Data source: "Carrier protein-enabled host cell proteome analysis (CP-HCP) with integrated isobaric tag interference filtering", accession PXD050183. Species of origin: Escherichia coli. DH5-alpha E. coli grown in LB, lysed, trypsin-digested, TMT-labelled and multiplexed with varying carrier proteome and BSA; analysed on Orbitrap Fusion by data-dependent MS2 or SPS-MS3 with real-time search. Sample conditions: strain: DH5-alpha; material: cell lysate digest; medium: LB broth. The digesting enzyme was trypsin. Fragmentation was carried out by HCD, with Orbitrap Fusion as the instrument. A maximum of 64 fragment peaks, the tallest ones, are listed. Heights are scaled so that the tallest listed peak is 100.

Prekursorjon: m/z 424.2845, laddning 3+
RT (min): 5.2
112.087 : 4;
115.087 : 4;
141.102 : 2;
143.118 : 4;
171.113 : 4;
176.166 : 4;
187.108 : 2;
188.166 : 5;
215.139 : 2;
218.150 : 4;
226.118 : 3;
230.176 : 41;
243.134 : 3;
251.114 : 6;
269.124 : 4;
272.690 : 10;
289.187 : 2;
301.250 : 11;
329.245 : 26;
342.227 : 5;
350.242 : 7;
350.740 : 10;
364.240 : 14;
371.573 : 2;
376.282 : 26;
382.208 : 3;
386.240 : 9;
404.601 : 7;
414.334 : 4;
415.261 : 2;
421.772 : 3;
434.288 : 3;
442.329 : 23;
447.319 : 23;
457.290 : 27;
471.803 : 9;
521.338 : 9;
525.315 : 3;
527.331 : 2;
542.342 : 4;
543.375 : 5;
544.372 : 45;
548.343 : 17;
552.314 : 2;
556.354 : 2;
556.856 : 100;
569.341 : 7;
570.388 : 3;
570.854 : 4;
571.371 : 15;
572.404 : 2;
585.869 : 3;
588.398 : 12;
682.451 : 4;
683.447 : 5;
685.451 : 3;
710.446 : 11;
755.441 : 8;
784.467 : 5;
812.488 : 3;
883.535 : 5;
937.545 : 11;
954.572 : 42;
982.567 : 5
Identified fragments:
mz,ion
376.282,y1+ +K[TMT6plex]
447.319,y2+ +A
544.372,y3+ +P
272.690,y3++
350.740,y4++ +R
415.261,y5++ +E
471.803,y6++ +I
329.245,b1+ +[TMT6plex]-V
442.329,b2+ +I
571.371,b3+ +E
364.240,b4++ +R
683.447,y4-NH3+
342.227,y4-NH3++
812.488,y5-NH3+
710.446,b4-NH3+
301.250,a1+
414.334,a2+
543.375,a3+
112.087,imm. R-NH3
Candidate: [TMT6plex]-VIERPAK[TMT6plex]
Certainty: 99%
PTMs: a TMT 6/10/11-plex tag on the N-terminus and a TMT 6/10/11-plex tag on K7; Molecular formula: C52[13C]8H105N13[15N]2O14; Theoretical neutral mass: 1269.8175 Da; Intensity explained: 38%; Backbone bonds with an ion: 6 of 6; Protein: Small ribosomal subunit protein uS3 (rpsC, P0A7V5); Position in protein: 56-62; Protein's organism: Escherichia coli; Cleavage: one end was not made by the enzyme; Residues the ladder does not order: none